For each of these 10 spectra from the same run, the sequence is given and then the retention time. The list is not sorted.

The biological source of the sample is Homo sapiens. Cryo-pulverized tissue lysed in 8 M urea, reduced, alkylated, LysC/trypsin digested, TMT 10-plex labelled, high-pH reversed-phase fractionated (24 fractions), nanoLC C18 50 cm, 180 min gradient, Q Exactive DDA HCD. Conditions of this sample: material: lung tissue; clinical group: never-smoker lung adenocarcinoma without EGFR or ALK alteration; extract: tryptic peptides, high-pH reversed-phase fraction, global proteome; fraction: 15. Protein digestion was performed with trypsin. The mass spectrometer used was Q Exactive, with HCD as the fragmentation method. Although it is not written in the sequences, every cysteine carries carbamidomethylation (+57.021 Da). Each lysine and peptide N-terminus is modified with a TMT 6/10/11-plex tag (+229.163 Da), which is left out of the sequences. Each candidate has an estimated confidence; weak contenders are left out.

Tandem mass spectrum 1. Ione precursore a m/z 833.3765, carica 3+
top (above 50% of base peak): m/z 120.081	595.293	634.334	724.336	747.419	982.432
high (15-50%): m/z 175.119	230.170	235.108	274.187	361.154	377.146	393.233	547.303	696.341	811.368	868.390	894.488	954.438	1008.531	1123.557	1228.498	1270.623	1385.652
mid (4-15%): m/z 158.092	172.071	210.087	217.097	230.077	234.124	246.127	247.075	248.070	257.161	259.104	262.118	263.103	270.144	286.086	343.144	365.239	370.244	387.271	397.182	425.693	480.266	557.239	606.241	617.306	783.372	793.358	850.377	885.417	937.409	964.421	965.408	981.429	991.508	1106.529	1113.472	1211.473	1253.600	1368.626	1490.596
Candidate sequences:
1. YSDESGNMDFDNFISCLVR (0.99)
Annotated peaks: 175.119 is y1 | 274.187 is y2 | 387.271 is y3 | 547.303 is y4 | 634.334 is y5 | 747.419 is y6 | 894.488 is y7 | 1008.531 is y8 | 1123.557 is y9 | 1270.623 is y10 | 1385.652 is y11 | 393.233 is b1 | 480.266 is b2 | 595.293 is b3 | 724.336 is b4 | 811.368 is b5 | 868.390 is b6 | 982.432 is b7 | 1113.472 is b8 | 1228.498 is b9 | 1490.596 is b11 | 158.092 is y1-NH3 | 257.161 is y2-NH3 | 370.244 is y3-NH3 | 617.306 is y5-NH3 | 991.508 is y8-NH3 | 1106.529 is y9-NH3 | 1253.600 is y10-NH3 | 1368.626 is y11-NH3 | 793.358 is b5-H2O | 850.377 is b6-H2O | 964.421 is b7-H2O | 965.408 is b7-NH3 | 1211.473 is b9-NH3 | 365.239 is a1 | 696.341 is a4 | 783.372 is a5 | 954.438 is a7 | 172.071 is GN internal | 230.077 is DN internal | 234.124 is NF-CO internal | 235.108 is DF-CO internal | 247.075 is MD internal | 248.070 is SC internal | 259.104 is SGN internal | 262.118 is NF internal | 263.103 is DF internal | 343.144 is ISC-H2O internal | 361.154 is ISC internal | 377.146 is FDN internal | 120.081 is immonium F | 230.170 is tag ion
tR = 178.4 min

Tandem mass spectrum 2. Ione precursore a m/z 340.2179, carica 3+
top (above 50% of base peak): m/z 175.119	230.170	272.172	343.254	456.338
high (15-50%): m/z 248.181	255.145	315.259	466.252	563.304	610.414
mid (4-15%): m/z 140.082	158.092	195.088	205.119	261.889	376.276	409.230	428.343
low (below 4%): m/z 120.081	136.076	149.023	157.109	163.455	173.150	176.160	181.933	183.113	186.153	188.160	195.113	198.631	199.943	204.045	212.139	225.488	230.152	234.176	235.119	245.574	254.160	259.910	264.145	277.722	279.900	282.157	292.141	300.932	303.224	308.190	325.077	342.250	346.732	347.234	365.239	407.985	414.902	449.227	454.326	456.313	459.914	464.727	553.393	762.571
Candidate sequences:
1. LLPGHPR (0.99)
Annotated peaks: 175.119 is y1 | 272.172 is y2 | 409.230 is y3 | 205.119 is y3^2 | 466.252 is y4 | 563.304 is y5 | 282.157 is y5^2 | 343.254 is b1 | 456.338 is b2 | 553.393 is b3 | 610.414 is b4 | 157.109 is y1-H2O | 158.092 is y1-NH3 | 254.160 is y2-H2O | 255.145 is y2-NH3 | 449.227 is y4-NH3 | 315.259 is a1 | 428.343 is a2 | 195.088 is GH internal | 235.119 is HP internal | 292.141 is PGH internal | 230.170 is tag ion
tR = 92.7 min

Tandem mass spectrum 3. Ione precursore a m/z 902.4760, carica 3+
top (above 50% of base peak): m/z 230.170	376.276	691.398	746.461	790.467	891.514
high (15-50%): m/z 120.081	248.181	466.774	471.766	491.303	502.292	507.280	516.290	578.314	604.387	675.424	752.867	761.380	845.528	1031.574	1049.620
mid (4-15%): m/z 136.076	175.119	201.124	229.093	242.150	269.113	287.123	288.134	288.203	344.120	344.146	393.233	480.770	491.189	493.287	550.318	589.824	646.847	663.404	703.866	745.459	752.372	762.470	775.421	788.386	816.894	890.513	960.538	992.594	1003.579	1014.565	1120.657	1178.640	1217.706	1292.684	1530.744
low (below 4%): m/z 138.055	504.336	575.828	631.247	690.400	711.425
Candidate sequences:
1. YNALVM(+15.99)SAFNNDAGFVAALDK (0.99)
Annotated peaks: 376.276 is y1 | 491.303 is y2 | 604.387 is y3 | 675.424 is y4 | 746.461 is y5 | 845.528 is y6 | 992.594 is y7 | 1049.620 is y8 | 1120.657 is y9 | 393.233 is b1 | 507.280 is b2 | 578.314 is b3 | 691.398 is b4 | 790.467 is b5 | 960.538 is b7-CH4SO | 1031.574 is b8-CH4SO | 1178.640 is b9-CH4SO | 1292.684 is b10-CH4SO | 550.318 is a3 | 663.404 is a4 | 762.470 is a5 | 229.093 is NN internal | 242.150 is VAA internal | 344.120 is NND internal | 491.189 is FNND internal | 120.081 is immonium F | 136.076 is immonium Y | 230.170 is tag ion
tR = 163.4 min

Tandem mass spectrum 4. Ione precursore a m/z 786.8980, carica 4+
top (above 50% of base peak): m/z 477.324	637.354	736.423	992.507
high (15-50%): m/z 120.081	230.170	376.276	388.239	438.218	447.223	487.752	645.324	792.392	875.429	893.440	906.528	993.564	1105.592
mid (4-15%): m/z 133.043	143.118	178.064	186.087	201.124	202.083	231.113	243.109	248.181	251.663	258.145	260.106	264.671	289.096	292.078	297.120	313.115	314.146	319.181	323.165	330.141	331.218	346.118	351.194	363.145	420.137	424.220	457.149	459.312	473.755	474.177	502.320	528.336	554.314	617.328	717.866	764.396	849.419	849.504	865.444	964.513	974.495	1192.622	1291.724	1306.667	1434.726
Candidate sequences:
1. TGPCFTVISNQMCQGQLSGIVCTK (0.99)
Annotated peaks: 376.276 is y1 | 477.324 is y2 | 637.354 is y3 | 319.181 is y3^2 | 736.423 is y4 | 849.504 is y5 | 906.528 is y6 | 993.564 is y7 | 1291.724 is y10 | 331.218 is b1 | 388.239 is b2 | 645.324 is b4 | 792.392 is b5 | 893.440 is b6 | 992.507 is b7 | 1105.592 is b8 | 1192.622 is b9 | 1306.667 is b10 | 1434.726 is b11 | 459.312 is y2-H2O | 875.429 is b6-H2O | 974.495 is b7-H2O | 617.328 is a4 | 764.396 is a5 | 865.444 is a6 | 964.513 is a7 | 186.087 is QG internal | 201.124 is TV internal | 202.083 is SN internal | 243.109 is NQ internal | 258.145 is LSG internal | 260.106 is QM internal | 289.096 is CQ internal | 292.078 is MC internal | 314.146 is QGQ internal | 330.141 is SNQ internal | 346.118 is CQG internal | 420.137 is QMC internal | 474.177 is CQGQ internal | 120.081 is immonium F | 133.043 is immonium C(cam) | 230.170 is tag ion
tR = 163.3 min

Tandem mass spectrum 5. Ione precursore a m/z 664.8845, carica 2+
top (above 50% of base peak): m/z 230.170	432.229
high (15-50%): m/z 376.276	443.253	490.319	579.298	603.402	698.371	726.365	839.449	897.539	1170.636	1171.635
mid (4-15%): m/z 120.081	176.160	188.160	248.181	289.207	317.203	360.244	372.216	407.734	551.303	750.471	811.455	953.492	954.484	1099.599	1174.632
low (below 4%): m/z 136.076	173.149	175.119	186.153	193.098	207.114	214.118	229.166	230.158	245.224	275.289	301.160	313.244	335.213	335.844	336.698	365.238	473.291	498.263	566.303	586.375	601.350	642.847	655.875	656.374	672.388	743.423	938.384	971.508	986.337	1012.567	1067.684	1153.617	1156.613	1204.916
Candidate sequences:
1. SDFFINK (0.99)
Annotated peaks: 376.276 is y1 | 490.319 is y2 | 603.402 is y3 | 750.471 is y4 | 897.539 is y5 | 1012.567 is y6 | 317.203 is b1 | 432.229 is b2 | 579.298 is b3 | 726.365 is b4 | 839.449 is b5 | 953.492 is b6 | 473.291 is y2-NH3 | 586.375 is y3-NH3 | 289.207 is a1 | 551.303 is a3 | 698.371 is a4 | 811.455 is a5 | 655.875 is prec-H2O^2 | 656.374 is prec-NH3^2 | 120.081 is immonium F | 230.170 is tag ion
tR = 149.6 min

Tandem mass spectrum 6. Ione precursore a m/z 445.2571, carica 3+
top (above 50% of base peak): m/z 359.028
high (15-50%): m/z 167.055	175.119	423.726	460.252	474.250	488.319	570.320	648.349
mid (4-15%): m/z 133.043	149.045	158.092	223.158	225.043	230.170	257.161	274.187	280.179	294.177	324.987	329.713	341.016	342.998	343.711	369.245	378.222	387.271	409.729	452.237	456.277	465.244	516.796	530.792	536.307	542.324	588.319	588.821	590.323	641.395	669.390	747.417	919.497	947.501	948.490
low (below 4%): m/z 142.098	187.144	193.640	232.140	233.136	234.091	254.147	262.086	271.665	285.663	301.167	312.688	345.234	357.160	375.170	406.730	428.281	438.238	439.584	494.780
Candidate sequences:
1. RSNVCTLVR (0.99)
Annotated peaks: 175.119 is y1 | 274.187 is y2 | 387.271 is y3 | 488.319 is y4 | 648.349 is y5 | 747.417 is y6 | 948.490 is y8 | 193.640 is b1^2 | 294.177 is b3^2 | 343.711 is b4^2 | 423.726 is b5^2 | 947.501 is b6 | 474.250 is b6^2 | 530.792 is b7^2 | 158.092 is y1-NH3 | 257.161 is y2-NH3 | 456.277 is b2-NH3 | 570.320 is b3-NH3 | 285.663 is b3-NH3^2 | 669.390 is b4-NH3 | 465.244 is b6-H2O^2 | 919.497 is a6 | 439.584 is prec-NH3^3 | 234.091 is CT-CO internal | 262.086 is CT internal | 357.160 is CTL-H2O internal | 375.170 is CTL internal | 133.043 is immonium C(cam) | 230.170 is tag ion
tR = 87.3 min

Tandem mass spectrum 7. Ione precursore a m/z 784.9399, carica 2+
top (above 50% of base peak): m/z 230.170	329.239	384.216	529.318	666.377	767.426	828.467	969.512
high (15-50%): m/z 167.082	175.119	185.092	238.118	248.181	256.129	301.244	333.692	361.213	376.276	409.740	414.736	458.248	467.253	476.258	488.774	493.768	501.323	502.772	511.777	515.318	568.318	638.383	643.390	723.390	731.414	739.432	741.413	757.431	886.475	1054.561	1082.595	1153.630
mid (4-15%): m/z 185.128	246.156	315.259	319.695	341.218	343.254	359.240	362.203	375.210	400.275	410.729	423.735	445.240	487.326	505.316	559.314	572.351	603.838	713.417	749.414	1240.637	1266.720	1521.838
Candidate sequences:
1. VWPEPPEEK (0.98)
Annotated peaks: 376.276 is y1 | 505.316 is y2 | 731.414 is y4 | 828.467 is y5 | 414.736 is y5^2 | 1054.561 is y7 | 1240.637 is y8 | 329.239 is b1 | 515.318 is b2 | 741.413 is b4 | 301.244 is a1 | 487.326 is a2 | 713.417 is a4 | 230.170 is tag ion
tR = 142.3 min

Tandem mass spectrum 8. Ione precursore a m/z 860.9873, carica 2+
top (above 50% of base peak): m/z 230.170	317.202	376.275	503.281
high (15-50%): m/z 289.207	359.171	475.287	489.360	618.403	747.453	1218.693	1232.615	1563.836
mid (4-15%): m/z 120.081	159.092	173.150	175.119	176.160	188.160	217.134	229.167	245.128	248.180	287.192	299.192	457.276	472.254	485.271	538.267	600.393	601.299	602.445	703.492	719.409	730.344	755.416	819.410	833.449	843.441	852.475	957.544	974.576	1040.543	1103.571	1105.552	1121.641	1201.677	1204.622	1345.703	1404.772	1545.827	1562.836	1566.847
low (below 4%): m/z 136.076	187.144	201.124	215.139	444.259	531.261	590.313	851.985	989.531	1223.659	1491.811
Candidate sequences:
1. SWPFNLEEIK (0.99)
Annotated peaks: 376.275 is y1 | 489.360 is y2 | 618.403 is y3 | 974.576 is y6 | 1121.641 is y7 | 1218.693 is y8 | 1404.772 is y9 | 317.202 is b1 | 503.281 is b2 | 1103.571 is b7 | 1232.615 is b8 | 1345.703 is b9 | 600.393 is y3-H2O | 957.544 is y6-NH3 | 1201.677 is y8-NH3 | 485.271 is b2-H2O | 843.441 is b5-H2O | 289.207 is a1 | 475.287 is a2 | 1204.622 is a8 | 851.985 is prec-H2O^2 | 852.475 is prec-NH3^2 | 217.134 is PF-CO internal | 245.128 is PF internal | 359.171 is PFN internal | 472.254 is PFNL internal | 601.299 is PFNLE internal | 730.344 is PFNLEE internal | 120.081 is immonium F | 159.092 is immonium W | 230.170 is tag ion
tR = 170.8 min

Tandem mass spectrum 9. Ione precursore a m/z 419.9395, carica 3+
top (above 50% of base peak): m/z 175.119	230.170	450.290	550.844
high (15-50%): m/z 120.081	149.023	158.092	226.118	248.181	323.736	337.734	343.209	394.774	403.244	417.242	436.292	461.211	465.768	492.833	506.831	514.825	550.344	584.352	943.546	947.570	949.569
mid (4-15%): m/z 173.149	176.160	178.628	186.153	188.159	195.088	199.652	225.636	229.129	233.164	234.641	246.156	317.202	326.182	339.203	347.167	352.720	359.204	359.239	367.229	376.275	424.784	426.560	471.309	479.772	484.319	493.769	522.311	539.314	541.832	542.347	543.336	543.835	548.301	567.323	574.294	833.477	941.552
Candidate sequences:
1. SKPQLAR (0.98)
Annotated peaks: 175.119 is y1 | 246.156 is y2 | 359.239 is y3 | 584.352 is y5 | 471.309 is y6^2 | 317.202 is b1 | 337.734 is b2^2 | 450.290 is b4^2 | 506.831 is b5^2 | 542.347 is b6^2 | 158.092 is y1-NH3 | 229.129 is y2-NH3 | 567.323 is y5-NH3 | 339.203 is PQL internal | 230.170 is tag ion
tR = 87.5 min

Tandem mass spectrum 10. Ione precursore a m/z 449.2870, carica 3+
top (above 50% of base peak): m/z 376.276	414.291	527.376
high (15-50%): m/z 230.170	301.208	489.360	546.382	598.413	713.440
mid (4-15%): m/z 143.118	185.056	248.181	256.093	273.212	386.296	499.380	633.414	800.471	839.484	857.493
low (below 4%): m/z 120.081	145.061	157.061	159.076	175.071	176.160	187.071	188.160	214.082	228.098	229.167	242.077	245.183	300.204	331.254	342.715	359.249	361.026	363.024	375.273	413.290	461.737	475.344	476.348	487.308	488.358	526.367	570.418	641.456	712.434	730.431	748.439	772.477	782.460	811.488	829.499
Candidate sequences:
1. ALIADSGLK (0.99)
Annotated peaks: 376.276 is y1 | 489.360 is y2 | 245.183 is y2^2 | 546.382 is y3 | 633.414 is y4 | 748.439 is y5 | 301.208 is b1 | 414.291 is b2 | 527.376 is b3 | 598.413 is b4 | 713.440 is b5 | 800.471 is b6 | 857.493 is b7 | 359.249 is y1-NH3 | 730.431 is y5-H2O | 782.460 is b6-H2O | 839.484 is b7-H2O | 273.212 is a1 | 386.296 is a2 | 499.380 is a3 | 570.418 is a4 | 772.477 is a6 | 829.499 is a7 | 145.061 is SG internal | 159.076 is AD-CO internal | 187.071 is AD internal | 230.170 is tag ion
tR = 141.0 min